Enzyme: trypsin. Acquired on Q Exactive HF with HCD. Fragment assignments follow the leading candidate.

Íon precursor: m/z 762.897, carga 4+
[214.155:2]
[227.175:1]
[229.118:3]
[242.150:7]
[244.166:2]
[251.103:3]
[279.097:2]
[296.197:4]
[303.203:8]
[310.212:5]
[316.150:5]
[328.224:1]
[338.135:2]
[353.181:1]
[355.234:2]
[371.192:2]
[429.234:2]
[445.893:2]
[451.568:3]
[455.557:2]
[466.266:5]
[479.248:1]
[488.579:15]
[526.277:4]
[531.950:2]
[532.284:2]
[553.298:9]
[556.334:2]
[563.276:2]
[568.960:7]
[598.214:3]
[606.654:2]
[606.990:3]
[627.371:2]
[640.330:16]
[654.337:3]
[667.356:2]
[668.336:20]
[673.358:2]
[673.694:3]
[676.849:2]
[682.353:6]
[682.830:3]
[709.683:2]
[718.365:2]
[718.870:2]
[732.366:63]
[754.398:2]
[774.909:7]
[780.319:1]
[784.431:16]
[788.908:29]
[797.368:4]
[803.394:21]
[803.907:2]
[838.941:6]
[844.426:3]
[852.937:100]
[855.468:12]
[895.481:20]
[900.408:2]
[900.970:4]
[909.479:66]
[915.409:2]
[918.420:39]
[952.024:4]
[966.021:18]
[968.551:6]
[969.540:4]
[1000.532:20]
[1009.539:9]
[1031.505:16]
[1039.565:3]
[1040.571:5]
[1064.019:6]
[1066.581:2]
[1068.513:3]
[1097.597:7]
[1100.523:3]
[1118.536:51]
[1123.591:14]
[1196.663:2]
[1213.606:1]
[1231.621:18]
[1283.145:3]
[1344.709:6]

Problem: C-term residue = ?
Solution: Lysine (K).

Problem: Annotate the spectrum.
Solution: int LQ-CO at 214.155; int II at 227.175; int LD at 229.118; int LQ at 242.150; int YS at 251.103; int DY at 279.097; b3 at 296.197; y3 at 303.203; int SLD at 316.150; int YSS at 338.135; int LQL at 355.234; int ISLD at 429.234; b12(3+) at 445.893; y4 at 466.266; b13(3+) at 488.579; b14(3+) at 526.277; y5 at 553.298; b15(3+) at 568.960; b16(3+) at 606.654; b16(3+) 13C at 606.990; y6 at 640.330; b12(2+) at 668.336; b18(3+) at 673.358; b18(3+) 13C at 673.694; b6 at 682.353; b13(2+) at 732.366; b14(2+) at 788.908; y7 at 803.394; b15-NH3(2+) at 844.426; b15(2+) at 852.937; y8-H2O at 900.408; b16-NH3(2+) at 900.970; b16(2+) at 909.479; y8 at 918.420; b17(2+) at 966.021; b18-H2O(2+) at 1000.532; b18(2+) at 1009.539; y9 at 1031.505; b9 at 1068.513; y10-H2O at 1100.523; y10 at 1118.536; b20(2+) at 1123.591; y11-H2O at 1213.606; y11 at 1231.621; b23-H2O(2+) at 1283.145; y12 at 1344.709

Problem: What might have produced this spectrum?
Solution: VPVRDDDRDGPLQLQIISLDYSSYVGK
Match confidence: 99%
Also possible: none

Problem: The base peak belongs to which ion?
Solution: m/z 852.937: b15(2+), the first 15 residues (VPVRDDDRDGPLQLQ), charge 2+.

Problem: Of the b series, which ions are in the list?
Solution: b3, b6, b9, b12, b13, b14, b15, b16, b17, b18 and b20.

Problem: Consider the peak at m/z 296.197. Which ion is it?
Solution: At m/z 296.197: b3, corresponding to the first 3 residues (VPV), charge 1+.